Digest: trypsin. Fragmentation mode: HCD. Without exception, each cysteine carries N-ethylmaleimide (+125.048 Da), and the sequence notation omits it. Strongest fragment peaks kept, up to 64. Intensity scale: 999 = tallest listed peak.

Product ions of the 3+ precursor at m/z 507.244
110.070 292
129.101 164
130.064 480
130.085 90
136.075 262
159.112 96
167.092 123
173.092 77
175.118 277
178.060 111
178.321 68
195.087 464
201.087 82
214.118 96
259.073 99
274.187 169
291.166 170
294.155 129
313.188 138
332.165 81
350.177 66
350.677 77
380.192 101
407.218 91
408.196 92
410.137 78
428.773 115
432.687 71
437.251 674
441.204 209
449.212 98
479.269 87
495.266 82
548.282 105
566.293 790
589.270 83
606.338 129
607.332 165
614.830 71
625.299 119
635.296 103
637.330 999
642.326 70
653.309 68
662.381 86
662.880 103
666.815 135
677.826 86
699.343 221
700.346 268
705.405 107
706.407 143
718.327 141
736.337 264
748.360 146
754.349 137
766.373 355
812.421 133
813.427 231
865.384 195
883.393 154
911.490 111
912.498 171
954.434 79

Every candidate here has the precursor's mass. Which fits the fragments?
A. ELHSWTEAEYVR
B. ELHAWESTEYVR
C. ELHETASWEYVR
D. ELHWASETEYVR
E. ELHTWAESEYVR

Option A. A count of matched b and y ions gives 11 for A, 6 for B, 6 for C, 6 for D and 6 for E.

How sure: firm
Ion assignments: 110.070 (imm(H)), 136.075 (imm(Y)), 173.092 (internal EA-CO), 175.118 (y1), 201.087 (internal EA), 274.187 (y2), 380.192 (b3), 437.251 (y3), 449.212 (b4-H2O), 548.282 (y4-H2O), 566.293 (y4), 635.296 (b5-H2O), 637.330 (y5), 653.309 (b5), 736.337 (b6-H2O), 748.360 (y6-H2O), 754.349 (b6), 766.373 (y6), 865.384 (b7-H2O), 883.393 (b7), 954.434 (b8)